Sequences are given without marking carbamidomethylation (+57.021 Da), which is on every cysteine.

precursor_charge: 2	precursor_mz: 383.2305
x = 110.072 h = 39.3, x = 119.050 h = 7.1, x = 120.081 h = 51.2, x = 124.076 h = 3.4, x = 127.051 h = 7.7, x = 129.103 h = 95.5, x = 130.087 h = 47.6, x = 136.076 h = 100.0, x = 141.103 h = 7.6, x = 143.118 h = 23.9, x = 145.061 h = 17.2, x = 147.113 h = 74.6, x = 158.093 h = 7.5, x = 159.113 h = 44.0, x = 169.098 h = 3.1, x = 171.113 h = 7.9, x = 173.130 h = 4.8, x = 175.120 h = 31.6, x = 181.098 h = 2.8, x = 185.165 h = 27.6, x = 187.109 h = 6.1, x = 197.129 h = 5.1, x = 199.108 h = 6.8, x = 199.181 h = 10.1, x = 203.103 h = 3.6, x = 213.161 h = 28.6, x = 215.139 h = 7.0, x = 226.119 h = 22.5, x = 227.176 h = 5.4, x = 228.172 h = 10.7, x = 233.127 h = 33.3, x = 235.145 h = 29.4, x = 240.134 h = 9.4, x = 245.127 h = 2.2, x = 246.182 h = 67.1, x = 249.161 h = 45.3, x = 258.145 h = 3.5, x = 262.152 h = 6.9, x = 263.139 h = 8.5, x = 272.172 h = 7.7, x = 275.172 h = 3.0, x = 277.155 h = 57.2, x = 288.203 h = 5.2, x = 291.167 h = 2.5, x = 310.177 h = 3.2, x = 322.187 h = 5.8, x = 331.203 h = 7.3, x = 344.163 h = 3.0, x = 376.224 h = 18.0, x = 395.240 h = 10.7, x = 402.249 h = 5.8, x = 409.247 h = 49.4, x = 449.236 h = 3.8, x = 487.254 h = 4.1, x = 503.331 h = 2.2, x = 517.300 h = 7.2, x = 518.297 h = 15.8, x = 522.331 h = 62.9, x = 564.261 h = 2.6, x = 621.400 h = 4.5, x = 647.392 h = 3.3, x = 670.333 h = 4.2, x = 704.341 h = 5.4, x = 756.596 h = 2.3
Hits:
1. GSVLYVK, probability 0.99
PTMs: none
Error: +4.2 ppm
Share of listed intensity explained: 48%
Bonds covered: 5 of 6
Protein: DUF2156 domain-containing protein (FUT82_09750, A0A0B7GVK1)
Location: 204-210
Precursor neutral mass: 764.446 Da
Identified fragments:
147.11 y1
246.18 y2
409.25 y3
522.33 y4
621.40 y5
145.06 b2
129.10 y1-H2O
130.09 y1-NH3
228.17 y2-H2O
127.05 b2-H2O
226.12 b3-H2O
376.22 internal VLY
136.08 imm. Y

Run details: Proteins were subjected to digestion with trypsin. Source instrument: Q Exactive.